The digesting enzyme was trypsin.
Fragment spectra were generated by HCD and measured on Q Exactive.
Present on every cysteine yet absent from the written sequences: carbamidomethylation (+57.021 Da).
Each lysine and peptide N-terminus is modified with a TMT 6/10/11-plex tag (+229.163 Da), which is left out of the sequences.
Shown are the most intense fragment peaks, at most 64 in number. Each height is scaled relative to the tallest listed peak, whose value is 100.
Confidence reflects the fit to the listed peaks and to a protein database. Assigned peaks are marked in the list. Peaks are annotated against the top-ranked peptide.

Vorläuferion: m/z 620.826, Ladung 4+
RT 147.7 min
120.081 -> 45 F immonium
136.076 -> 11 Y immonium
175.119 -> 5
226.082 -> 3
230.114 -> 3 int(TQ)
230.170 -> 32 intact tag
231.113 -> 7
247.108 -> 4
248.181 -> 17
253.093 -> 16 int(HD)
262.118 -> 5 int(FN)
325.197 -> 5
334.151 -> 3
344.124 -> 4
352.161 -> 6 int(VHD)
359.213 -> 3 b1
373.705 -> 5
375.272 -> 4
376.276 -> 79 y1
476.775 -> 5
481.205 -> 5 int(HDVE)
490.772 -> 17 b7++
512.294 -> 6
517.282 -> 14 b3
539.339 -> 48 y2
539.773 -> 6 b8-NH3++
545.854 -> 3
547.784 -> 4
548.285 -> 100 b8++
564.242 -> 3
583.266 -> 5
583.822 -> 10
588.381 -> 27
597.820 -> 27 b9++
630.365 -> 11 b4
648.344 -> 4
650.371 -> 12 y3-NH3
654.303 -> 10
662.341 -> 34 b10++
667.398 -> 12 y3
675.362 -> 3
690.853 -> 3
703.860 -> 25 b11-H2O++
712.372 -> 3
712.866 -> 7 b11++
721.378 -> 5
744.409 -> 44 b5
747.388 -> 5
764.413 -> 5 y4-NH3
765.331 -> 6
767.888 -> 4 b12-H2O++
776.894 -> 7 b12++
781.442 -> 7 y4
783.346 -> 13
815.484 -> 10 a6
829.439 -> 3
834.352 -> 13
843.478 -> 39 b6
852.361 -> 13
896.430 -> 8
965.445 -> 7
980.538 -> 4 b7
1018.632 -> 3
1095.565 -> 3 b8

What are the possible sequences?
  EGTINVHDVETQFNQYK (99%)

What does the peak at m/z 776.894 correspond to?
m/z 776.894: b12++, the first 12 residues (EGTINVHDVETQ), charge 2+.

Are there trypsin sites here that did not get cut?
No missed sites.

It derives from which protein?
Mucin-1 (MUC1, P15941), residues 1109 to 1125.